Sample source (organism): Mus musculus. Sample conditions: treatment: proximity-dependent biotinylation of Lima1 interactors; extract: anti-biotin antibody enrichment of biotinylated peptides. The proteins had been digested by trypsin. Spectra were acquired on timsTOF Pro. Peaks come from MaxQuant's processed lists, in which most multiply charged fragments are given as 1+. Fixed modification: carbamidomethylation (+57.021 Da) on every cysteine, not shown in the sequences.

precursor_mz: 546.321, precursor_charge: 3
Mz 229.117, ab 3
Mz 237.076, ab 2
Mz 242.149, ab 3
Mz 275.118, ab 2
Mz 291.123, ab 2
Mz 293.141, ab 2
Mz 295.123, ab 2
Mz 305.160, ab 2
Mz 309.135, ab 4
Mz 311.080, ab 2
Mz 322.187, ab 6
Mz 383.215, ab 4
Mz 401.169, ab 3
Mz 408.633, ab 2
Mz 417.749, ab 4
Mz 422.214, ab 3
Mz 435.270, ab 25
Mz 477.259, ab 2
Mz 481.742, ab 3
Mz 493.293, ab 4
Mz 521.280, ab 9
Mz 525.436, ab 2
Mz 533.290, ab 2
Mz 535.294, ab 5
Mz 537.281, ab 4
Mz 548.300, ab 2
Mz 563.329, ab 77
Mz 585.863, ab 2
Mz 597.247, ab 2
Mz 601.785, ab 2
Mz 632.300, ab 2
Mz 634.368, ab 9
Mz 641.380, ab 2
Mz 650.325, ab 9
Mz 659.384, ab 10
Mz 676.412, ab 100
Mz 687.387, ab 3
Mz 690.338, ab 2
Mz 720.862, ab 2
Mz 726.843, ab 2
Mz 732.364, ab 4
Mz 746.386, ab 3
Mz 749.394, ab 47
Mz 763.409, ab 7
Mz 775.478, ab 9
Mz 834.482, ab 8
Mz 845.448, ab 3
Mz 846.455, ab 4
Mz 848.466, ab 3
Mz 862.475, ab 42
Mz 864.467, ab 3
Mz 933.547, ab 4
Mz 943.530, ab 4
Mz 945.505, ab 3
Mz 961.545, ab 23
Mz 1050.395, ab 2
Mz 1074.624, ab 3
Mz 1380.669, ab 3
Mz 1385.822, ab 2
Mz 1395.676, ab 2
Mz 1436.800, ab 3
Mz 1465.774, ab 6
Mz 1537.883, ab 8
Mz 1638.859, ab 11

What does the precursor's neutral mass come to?
With 1.00728 as the proton mass, (m/z − 1.00728) × 3 = 1635.941 Da.

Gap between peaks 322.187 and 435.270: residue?
The spacing comes out at 113.083. That corresponds to leucine or isoleucine (L/I), residue mass 113.084.

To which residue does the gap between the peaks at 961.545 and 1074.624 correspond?
A difference of 113.079 is observed; it matches leucine or isoleucine (L/I), residue mass 113.084.

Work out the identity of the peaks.
322.187 [y2]; 435.270 [y3]; 563.329 [y4]; 676.412 [y5]; 775.478 [y6]; 1537.883 [y13]; 521.280 [b5]; 634.368 [b6]; 749.394 [b7]; 862.475 [b8]; 961.545 [b9]; 1074.624 [b10]; 305.160 [y2-NH3]; 659.384 [y5-NH3]; 493.293 [y8-H2O²⁺]; 732.364 [b7-NH3]; 845.448 [b8-NH3]; 943.530 [b9-H2O]; 834.482 [a8]; 933.547 [a9]; 229.117 [int. LD]; 242.149 [int. LQ]; 422.214 [int. NGHL]

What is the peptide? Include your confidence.
VNGHLLDLVLQIFR
Probability correct: 0.99
Alternative assignments: nothing close

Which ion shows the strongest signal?
The peak at m/z 676.412 belongs to y5, i.e. the last 5 residues (LQIFR), charge 1+.

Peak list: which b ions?
b5, b6, b7, b8, b9 and b10.